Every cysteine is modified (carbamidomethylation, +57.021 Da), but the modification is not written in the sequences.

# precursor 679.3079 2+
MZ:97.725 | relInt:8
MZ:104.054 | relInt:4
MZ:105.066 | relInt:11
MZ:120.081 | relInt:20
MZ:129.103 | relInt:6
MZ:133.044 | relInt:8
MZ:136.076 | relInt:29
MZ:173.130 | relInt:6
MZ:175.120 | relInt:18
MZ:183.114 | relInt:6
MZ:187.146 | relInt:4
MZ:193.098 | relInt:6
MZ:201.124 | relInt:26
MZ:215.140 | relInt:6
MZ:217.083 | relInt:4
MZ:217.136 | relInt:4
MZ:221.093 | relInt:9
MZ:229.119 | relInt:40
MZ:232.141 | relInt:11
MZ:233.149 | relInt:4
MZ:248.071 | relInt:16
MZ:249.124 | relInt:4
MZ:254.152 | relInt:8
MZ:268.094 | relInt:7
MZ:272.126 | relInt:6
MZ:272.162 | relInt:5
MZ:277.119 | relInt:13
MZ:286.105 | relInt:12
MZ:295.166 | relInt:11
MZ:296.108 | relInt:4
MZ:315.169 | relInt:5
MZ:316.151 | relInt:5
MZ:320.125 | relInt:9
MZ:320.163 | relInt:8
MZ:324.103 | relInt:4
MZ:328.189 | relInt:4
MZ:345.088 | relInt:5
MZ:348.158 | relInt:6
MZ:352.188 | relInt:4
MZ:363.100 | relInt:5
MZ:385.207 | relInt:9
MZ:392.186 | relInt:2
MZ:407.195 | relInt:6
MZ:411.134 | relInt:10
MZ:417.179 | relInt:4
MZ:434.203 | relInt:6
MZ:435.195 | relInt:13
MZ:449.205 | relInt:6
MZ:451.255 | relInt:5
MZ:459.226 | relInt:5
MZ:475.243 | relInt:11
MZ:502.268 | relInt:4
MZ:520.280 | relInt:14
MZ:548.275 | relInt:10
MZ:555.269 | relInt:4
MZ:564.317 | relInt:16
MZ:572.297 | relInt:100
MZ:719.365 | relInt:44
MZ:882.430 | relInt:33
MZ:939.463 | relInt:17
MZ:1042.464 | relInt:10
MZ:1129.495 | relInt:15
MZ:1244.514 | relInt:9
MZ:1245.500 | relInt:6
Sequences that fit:
  LDSCYFPGWGR (0.99)
Mods: only the fixed ones
Chemical formula: C62H84N16O17S
Theoretical neutral mass: 1356.5921 Da
Mass error: +6.7 ppm
Matched intensity: 59%
Bond coverage: 9 of 10
Cleavage: one end was not made by the enzyme
Peaks accounted for:
120.081 → imm F
133.044 → imm C(cam)
136.076 → imm Y
175.120 → y1
201.124 → a2
229.119 → b2
232.141 → y2
248.071 → SC internal
296.108 → CY-CO internal
316.151 → b3
324.103 → CY internal
345.088 → DSC-H2O internal
363.100 → DSC internal
411.134 → SCY internal
475.243 → y4
555.269 → y5-NH3
572.297 → y5
719.365 → y6
882.430 → y7
1042.464 → y8
1129.495 → y9
1244.514 → y10

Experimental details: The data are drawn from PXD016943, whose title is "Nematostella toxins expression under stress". Sample source (organism): Nematostella vectensis. Experimental condition: material: whole polyps (3 females pooled); strain: North Carolina population; treatment: control (20 °C, normal conditions). Digestion enzyme: trypsin. Acquisition: HCD on Q Exactive.